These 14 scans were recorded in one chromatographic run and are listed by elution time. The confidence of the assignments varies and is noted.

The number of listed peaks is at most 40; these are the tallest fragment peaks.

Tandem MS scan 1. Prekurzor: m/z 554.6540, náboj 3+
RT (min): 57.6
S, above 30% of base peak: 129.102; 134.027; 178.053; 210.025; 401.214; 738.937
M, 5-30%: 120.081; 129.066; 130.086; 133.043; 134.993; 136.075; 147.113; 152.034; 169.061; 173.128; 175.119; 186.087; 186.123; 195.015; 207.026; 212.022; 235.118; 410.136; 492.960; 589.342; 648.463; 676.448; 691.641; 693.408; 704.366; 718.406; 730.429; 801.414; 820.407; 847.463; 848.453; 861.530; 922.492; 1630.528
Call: GQPLRPLVPDASKQR, 0.90
Organism: Homo sapiens
Fragment ions:
169.06  b2-NH3
175.12  y1
186.09  b2
401.21  y7++
492.96  y13+++
589.34  y5
676.45  int PLRPLV
704.37  y6
730.43  y13-NH3++
738.94  y13++
801.41  y7
861.53  b8

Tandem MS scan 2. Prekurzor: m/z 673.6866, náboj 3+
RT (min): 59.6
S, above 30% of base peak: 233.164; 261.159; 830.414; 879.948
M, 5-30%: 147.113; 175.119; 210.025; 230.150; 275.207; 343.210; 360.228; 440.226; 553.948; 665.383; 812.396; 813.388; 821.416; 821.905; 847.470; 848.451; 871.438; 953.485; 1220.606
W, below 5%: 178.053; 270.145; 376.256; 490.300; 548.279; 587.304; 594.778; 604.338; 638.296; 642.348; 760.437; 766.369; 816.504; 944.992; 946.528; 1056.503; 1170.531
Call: IFVPARN(+0.98)NMQSGVNNTKK, 0.70 / IFVPARNN(+0.98)MQSGVNNTKK, 0.10 / IFVPAR(+0.98)NNMQSGVNNTKK, 0.05 / anything else, 0.15
Same sequence; the site is what is uncertain.
Fragment ions for the leading candidate:
147.11  y1
230.15  int TK
233.16  a2
261.16  b2
275.21  y2
360.23  b3
376.26  y3
440.23  int PARN(+0.98)
490.30  y4
553.95  y15+++
604.34  y5
760.44  y7
813.39  b15-H2O++
821.42  y15-H2O++
821.91  y15-NH3++
830.41  y15++
847.47  y8
871.44  y16-NH3++
879.95  y16++
953.49  y17++
1220.61  y11

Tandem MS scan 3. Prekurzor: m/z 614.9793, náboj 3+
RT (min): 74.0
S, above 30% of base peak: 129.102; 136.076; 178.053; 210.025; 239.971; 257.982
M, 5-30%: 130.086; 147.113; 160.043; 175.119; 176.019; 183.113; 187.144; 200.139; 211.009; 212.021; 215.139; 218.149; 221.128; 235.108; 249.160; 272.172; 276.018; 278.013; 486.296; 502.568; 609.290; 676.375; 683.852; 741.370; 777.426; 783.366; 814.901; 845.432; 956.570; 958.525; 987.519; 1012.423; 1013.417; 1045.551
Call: LTFDSSFSPNTGKKN(+0.98)AK, 0.75 / LTFDSSFSPN(+0.98)TGKKNAK, 0.10 / anything else, 0.15
Same sequence; the site is what is uncertain.
Fragment ions for the leading candidate:
129.10  y1-H2O
130.09  y1-NH3
147.11  y1
187.14  a2
200.14  y2-H2O
215.14  b2
218.15  y2
683.85  y13++
741.37  y14++
814.90  y15++
958.53  y9
1045.55  y10

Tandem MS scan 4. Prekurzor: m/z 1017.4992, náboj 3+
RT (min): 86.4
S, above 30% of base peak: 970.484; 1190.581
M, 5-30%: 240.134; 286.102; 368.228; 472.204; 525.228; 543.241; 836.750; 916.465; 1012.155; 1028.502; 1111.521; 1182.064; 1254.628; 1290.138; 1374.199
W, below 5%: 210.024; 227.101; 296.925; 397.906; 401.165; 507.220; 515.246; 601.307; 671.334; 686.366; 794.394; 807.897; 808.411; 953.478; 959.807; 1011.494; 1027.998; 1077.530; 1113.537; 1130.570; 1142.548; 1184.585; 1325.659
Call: SSEPAAKPEVDPVENEAVAPEFTNRNPR, 0.90
Organism: Homo sapiens
Fragment ions:
227.10  int EP
240.13  int PAA
286.10  b3-H2O
368.23  int PAAK
401.17  b4
472.20  b5
515.25  a6
525.23  b6-H2O
543.24  b6
601.31  y10++
671.33  b7
686.37  y12++
807.90  y14++
916.47  y25+++
970.48  y17++
1011.49  precursor-H2O+++
1028.00  y18++
1028.50  y18++ isotope
1077.53  y19++
1111.52  b11
1113.54  y9-NH3
1130.57  y9
1182.06  y21-NH3++
1184.59  y10-NH3
1190.58  y21++
1254.63  y22++
1290.14  y23++
1325.66  y24++
1374.20  y25++

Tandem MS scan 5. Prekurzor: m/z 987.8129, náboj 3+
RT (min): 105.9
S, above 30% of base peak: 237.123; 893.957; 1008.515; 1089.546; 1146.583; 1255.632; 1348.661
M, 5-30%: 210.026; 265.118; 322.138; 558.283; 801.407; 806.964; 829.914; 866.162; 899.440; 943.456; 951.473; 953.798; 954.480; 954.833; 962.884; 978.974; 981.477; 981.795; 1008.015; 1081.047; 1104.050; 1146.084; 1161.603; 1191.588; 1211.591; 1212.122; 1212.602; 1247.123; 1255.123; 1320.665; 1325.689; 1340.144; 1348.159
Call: TYGESMLYLDGQRHFNSMSGPATLRK via the M+2 peak, 0.90
Organism: Homo sapiens
Fragment ions:
237.12  a2
265.12  b2
322.14  b3
893.96  y16++
951.47  y17++
981.48  precursor-NH3+++
1008.02  y18++
1008.52  y18++ isotope
1089.55  y19++
1146.08  y20++
1146.58  y20++ isotope
1161.60  y11
1255.12  y22++
1255.63  y22++ isotope
1348.16  y24++
1348.66  y24++ isotope

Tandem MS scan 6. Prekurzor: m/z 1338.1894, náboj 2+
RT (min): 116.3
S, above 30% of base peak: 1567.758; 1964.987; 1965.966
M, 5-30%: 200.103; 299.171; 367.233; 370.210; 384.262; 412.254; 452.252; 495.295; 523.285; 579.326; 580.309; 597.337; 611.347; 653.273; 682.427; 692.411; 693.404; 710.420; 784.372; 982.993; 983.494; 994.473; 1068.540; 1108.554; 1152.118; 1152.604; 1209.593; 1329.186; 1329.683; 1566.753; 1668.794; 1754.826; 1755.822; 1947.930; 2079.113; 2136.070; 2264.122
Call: QAVLGAGLPISTPC(+57.02)TTIN(+0.98)KVC(+57.02)ASGMK, 0.70 / anything else, 0.30
Fragment ions:
200.10  b2
299.17  b3
384.26  a4
412.25  b4
452.25  b5-NH3
523.29  b6-NH3
579.33  b7-H2O
580.31  b7-NH3
597.34  b7
653.27  y6
682.43  a8
692.41  b8-H2O
693.40  b8-NH3
710.42  b8
784.37  y14++
983.49  y18++
1068.54  y20++
1108.55  y10
1209.59  y11
1329.19  precursor-H2O++
1329.68  precursor-NH3++
1567.76  y14
1668.79  y15
1755.82  y16
1947.93  y18-H2O
1965.97  y18
2136.07  y20
2264.12  y22

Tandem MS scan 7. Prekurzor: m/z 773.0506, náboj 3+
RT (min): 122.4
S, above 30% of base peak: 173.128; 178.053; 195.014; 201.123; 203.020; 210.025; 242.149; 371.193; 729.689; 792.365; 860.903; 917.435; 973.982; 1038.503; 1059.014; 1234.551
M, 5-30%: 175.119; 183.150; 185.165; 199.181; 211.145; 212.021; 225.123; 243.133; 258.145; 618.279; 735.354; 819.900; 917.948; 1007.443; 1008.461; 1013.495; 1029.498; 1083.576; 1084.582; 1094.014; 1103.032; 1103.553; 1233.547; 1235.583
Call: IQEIIEQLDVTTSEYEKEK and a sodium ion in place of a proton (+21.982 Da), position not fixed by the fragments, 0.40 / anything else, 0.60
Fragment ions:
225.12  b2-NH3
242.15  b2
258.15  y2-H2O
371.19  b3
735.35  y18+++
860.90  y14++
917.44  y15++
973.98  y16++
1029.50  y17-H2O++
1038.50  y17++
1094.01  y18-NH3++
1235.58  y10

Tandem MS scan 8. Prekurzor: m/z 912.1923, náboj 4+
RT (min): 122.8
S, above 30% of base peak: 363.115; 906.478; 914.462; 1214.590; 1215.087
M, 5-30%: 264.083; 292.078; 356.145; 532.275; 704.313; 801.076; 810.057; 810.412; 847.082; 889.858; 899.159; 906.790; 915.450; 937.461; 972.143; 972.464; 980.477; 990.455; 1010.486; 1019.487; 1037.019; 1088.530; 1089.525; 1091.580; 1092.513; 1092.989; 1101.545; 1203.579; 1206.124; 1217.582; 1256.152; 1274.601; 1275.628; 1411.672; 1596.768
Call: C(+57.02)MAAALKDAGVQPEEISYINAHATSTPLGDAAENK via the M+2 peak, 0.85 / anything else, 0.15
Organism: Homo sapiens
Fragment ions:
264.08  a2
292.08  b2
356.15  int PEE
363.12  b3
532.28  y5
704.31  y7
810.06  y23+++
914.46  y9
980.48  y19++
1037.02  y20++
1088.53  b11
1089.53  b11 isotope
1092.51  y21-H2O++
1101.55  y21++
1203.58  y12
1214.59  y23++
1215.09  y23++ isotope
1274.60  y13
1411.67  y14
1596.77  y16

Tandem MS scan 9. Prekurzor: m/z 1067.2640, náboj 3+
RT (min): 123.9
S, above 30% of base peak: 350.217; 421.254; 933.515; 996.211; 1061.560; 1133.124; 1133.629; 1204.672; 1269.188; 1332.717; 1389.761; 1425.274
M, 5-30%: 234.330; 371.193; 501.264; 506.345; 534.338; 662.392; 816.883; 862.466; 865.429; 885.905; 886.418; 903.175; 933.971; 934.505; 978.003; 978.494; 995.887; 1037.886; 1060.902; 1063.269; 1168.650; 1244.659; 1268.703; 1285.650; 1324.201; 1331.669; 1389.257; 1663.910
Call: VLHALQEAAPEVVQPTTVQSSTIPSLLRGR via the M+2 peak, 0.60 / anything else, 0.40
Fragment ions:
350.22  b3
371.19  int LQE
421.25  b4
506.35  a5
534.34  b5
662.39  b6
862.47  b8
933.52  b9
1060.90  precursor-NH3+++
1133.12  y21++
1133.63  y21++ isotope
1168.65  y22++
1268.70  y24++
1324.20  y25-NH3++
1332.72  y25++
1389.26  y26++
1389.76  y26++ isotope

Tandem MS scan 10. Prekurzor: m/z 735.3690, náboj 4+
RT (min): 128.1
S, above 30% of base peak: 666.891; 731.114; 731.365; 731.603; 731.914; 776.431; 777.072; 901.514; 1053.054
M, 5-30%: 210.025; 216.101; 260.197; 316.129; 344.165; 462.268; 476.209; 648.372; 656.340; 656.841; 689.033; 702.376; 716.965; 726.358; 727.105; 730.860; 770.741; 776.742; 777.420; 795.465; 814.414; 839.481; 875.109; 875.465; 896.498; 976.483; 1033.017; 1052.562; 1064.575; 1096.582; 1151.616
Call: WEYMHSPSENSKEAEILEVLRHPR via the M+1 peak, 0.50 / WEYMHSPSEN(+0.98)SKEAEILEVLRHPR, 0.10 / anything else, 0.40
Either deamidation, or the instrument picked a heavier isotope.
Fragment ions for the leading candidate:
316.13  b2
666.89  y11++
730.86  precursor-NH3++++
731.11  precursor-NH3++++ isotope
731.37  precursor-NH3++++ 2nd isotope
776.74  y20+++
777.07  y20+++ isotope
795.47  y13++
1052.56  y18++

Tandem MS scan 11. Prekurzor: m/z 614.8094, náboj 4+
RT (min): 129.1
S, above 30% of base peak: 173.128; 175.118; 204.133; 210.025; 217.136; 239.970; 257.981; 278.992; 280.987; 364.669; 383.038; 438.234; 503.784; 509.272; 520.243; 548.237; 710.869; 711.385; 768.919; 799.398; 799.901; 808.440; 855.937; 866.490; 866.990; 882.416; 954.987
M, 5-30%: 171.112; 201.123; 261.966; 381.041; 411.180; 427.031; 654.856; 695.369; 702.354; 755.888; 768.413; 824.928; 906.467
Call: VCHAHPTLSEAFREANLAASFGK, 0.90
Organism: Homo sapiens
Fragment ions:
204.13  y2
364.67  b7-H2O++
411.18  b4
438.23  y4
509.27  y5
520.24  a5
548.24  b5
755.89  y14++
799.40  y15++
799.90  y15++ isotope
855.94  y16++
882.42  b16++
906.47  y17++
954.99  y18++

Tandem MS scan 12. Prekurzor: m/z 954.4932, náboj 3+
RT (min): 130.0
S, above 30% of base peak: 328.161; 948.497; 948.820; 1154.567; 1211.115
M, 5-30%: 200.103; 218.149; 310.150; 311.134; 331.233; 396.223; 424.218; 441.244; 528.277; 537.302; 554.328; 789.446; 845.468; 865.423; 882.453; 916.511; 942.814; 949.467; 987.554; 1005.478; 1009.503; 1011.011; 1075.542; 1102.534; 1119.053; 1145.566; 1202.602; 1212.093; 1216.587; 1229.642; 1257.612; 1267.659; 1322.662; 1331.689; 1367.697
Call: QAQILASEAEKAEQINQAAGEASAVLAK, carrying a sodium ion in place of a proton (+21.982 Da) at an undetermined site, 0.90
Fragment ions:
200.10  b2
218.15  y2
310.15  b3-H2O
311.13  b3-NH3
328.16  b3
331.23  y3
424.22  b4-NH3
441.24  b4
537.30  b5-NH3
554.33  b5
845.47  y9
865.42  b16-NH3++
916.51  y10
948.82  precursor-NH3+++
987.55  y11
1011.01  y20++
1075.54  y21++
1119.05  y22++
1145.57  y23-H2O++
1154.57  y23++
1202.60  y24-NH3++
1211.12  y24++
1216.59  b24++
1229.64  y13
1257.61  b25-NH3++
1267.66  y25++
1322.66  b26++
1331.69  y26++

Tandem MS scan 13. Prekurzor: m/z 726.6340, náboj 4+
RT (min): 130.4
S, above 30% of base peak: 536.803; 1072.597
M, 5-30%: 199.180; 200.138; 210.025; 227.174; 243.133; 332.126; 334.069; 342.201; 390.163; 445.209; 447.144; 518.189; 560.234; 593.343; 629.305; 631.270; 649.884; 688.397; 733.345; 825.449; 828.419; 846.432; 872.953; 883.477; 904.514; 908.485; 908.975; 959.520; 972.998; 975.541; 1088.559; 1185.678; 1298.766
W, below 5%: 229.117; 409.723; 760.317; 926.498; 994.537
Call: AKPYEGSILEADCDILIPAASEKQLTK, 0.90
Organism: Homo sapiens
Fragment ions:
199.18  int IL-CO
200.14  b2
227.17  int IL
229.12  int DI
243.13  int LE
332.13  int CDI
334.07  int DCD
342.20  int DIL
390.16  int PYE
445.21  int CDIL
536.80  y10++
593.34  y11++
649.88  y12++
733.35  b7
828.42  b8-H2O
846.43  b8
872.95  y16++
904.51  y8
908.49  y17++
959.52  b9
973.00  y18++
975.54  y9
1072.60  y10
1088.56  b10
1185.68  y11
1298.77  y12

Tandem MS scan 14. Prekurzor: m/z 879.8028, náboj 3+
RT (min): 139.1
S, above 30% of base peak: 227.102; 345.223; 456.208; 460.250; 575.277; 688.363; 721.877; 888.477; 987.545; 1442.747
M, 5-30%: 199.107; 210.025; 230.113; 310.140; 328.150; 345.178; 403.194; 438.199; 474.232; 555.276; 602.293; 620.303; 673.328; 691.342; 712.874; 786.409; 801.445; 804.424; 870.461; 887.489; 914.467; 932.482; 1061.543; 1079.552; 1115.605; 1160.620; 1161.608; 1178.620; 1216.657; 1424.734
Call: VRVMIGDEFVTKLSAVSLSNDTVR via the M+1 peak, 0.60 / anything else, 0.40
Fragment ions:
673.33  y6-H2O
688.36  b12++
691.34  y6
786.41  y7-H2O
804.42  y7
1061.54  y10

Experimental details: The study covers Homo sapiens and Mus musculus. Digestion enzyme: trypsin. Data were collected on Q Exactive.